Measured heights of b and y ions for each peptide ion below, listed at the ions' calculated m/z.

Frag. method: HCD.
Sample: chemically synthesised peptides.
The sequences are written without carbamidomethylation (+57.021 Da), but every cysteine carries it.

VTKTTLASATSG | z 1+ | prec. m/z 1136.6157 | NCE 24
531.314 9 b5
606.309 10 y7
644.398 37 b6
707.357 10 y8
715.435 75 b7
802.467 59 b8
808.405 11 y9
873.504 100 b9
936.500 17 y10
974.552 88 b10
1061.584 63 b11

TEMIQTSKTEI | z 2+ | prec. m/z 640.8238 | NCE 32
132.102 5 y1
231.098 100 b2
362.138 31 b3
362.192 2 y3
475.222 4 b4
490.287 8 y4
577.319 11 y5
603.281 2 b5
678.367 14 y6
806.425 11 y7
919.509 11 y8
1020.503 2 b9
1050.550 6 y9
1149.546 2 b10

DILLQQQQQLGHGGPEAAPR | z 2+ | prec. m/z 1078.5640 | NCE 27
229.118 33 b2
272.172 50 y2
342.202 67 b3
343.209 50 y3
414.246 33 y4
455.286 33 b4
640.341 17 y6
697.363 50 y7
754.384 100 y8
787.395 17 y15++
851.424 33 y16++
891.443 50 y9
907.966 33 y17++
948.465 100 y10
964.508 33 y18++
1021.051 17 y19++
1061.549 67 y11
1095.579 17 b9
1189.607 33 y12
1208.663 17 b10
1317.666 33 y13
1402.744 33 b12
1445.724 33 y14
1573.783 17 y15
1701.842 17 y16

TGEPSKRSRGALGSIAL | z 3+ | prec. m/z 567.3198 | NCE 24
132.102 29 y1
159.076 3 b2
203.139 26 y2
288.119 2 b3
500.270 7 b9++
649.352 1 b13++
692.868 32 b14++
706.920 9 y14++
749.410 100 b15++
771.442 7 y15++
784.929 100 b16++
799.952 2 y16++

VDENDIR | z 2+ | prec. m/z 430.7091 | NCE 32
175.119 22 y1
215.103 22 b2
288.203 84 y2
403.230 6 y3
517.273 17 y4
646.315 54 y5
761.342 100 y6

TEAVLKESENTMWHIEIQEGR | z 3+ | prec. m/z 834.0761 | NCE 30
175.119 6 y1
231.098 44 b2
232.140 24 y2
302.135 100 b3
401.203 44 b4
489.242 12 y4
491.259 38 y8++
514.287 6 b5
584.299 18 y9++
601.799 6 b11++
602.326 24 y5
731.368 76 y6
757.364 56 y12++
821.886 6 y13++
828.888 26 b14++
844.452 88 y7
865.402 38 y14++
929.923 59 y15++
981.511 82 y8
987.499 6 b9
993.971 82 y16++
1050.513 68 y17++
1100.047 18 y18++
1101.542 6 b10
1135.565 18 y19++
1167.591 41 y9
1298.631 15 y10
1333.630 6 b12

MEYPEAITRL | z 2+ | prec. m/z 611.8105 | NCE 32
261.090 54 b2
288.203 1 y2
389.251 5 y3
400.237 37 y7++
424.154 5 b3
481.769 8 y8++
502.335 6 y4
573.372 23 y5
702.414 20 y6
799.467 100 y7
962.531 26 y8
1091.573 7 y9

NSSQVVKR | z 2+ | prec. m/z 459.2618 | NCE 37
175.119 100 y1
202.082 18 b2
303.214 16 y2
358.724 6 y6++
402.240 6 y7++
402.282 27 y3
501.351 42 y4
629.409 25 y5
716.441 53 y6
803.473 12 y7

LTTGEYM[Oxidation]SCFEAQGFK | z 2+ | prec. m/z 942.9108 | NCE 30
147.113 13 y1
215.139 15 b2
294.181 10 y2
351.203 44 y3
479.261 21 y4
502.251 11 b5
550.298 36 y5
610.757 5 y10++
679.341 27 y6
692.289 26 y11++
785.321 3 y13++
812.349 3 b7
826.409 22 y7
835.845 26 y14++
886.369 14 y15++
986.440 36 y8
1073.472 100 y9
1220.507 44 y10
1383.571 43 y11
1512.613 8 y12
1569.635 16 y13
1670.682 10 y14

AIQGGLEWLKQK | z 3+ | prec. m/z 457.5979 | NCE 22
147.113 1 y1
185.128 19 b2
275.171 1 y2
313.187 4 b3
351.719 1 y5++
403.266 2 y3
416.240 2 y6++
501.293 4 y8++
516.350 2 y4
529.803 51 y9++
593.833 100 y10++
650.375 3 y11++
702.430 3 y5
831.472 1 y6

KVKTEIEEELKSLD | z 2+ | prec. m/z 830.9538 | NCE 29
228.171 30 b2
247.129 12 y2
334.161 9 y3
356.266 33 b3
457.313 6 b4
462.256 70 y4
479.266 3 b8++
543.787 21 b9++
575.340 30 y5
586.356 27 b5
600.330 18 b10++
664.377 55 b11++
704.383 15 y6
707.893 100 b12++
717.372 73 y12++
764.435 88 b13++
766.906 15 y13++
828.483 24 b7
833.425 12 y7
957.525 21 b8
962.468 18 y8
1075.552 15 y9
1086.568 55 b9
1199.652 91 b10
1204.594 9 y10
1305.642 15 y11
1327.747 9 b11
1433.737 9 y12

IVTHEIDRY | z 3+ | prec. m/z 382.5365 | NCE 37
182.081 3 y1
213.160 2 b2
338.182 37 y2
348.172 1 y5++
416.701 45 y6++
453.209 10 y3
467.225 10 y7++
566.293 44 y4
695.336 100 y5
832.395 22 y6
933.442 6 y7

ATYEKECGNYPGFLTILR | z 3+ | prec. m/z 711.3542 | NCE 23
173.092 9 b2
175.119 2 y1
288.203 2 y2
401.287 3 y3
458.784 100 y8++
465.198 3 b4
502.335 14 y4
527.219 10 b9++
540.316 13 y9++
608.751 33 b10++
615.419 15 y5
657.277 1 b11++
685.788 2 b12++
722.336 2 b6
759.322 2 b13++
762.487 7 y6
815.864 1 b14++
819.509 20 y7
834.432 3 y14++
882.366 3 b7
898.954 4 y15++
916.561 94 y8
939.388 2 b8
980.485 17 y16++
1053.431 22 b9
1079.625 3 y9
1216.494 26 b10

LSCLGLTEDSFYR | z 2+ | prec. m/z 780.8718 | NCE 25
175.119 4 y1
201.123 4 b2
338.182 4 y2
361.154 24 b3
474.238 8 b4
485.251 4 y3
531.260 11 b5
572.283 10 y4
600.798 1 y10++
644.344 8 b6
680.814 26 y11++
687.310 11 y5
724.330 6 y12++
745.391 2 b7
816.352 23 y6
917.400 65 y7
989.461 1 b9
1030.484 25 y8
1087.505 100 y9
1200.589 27 y10
1360.620 6 y11
1447.652 3 y12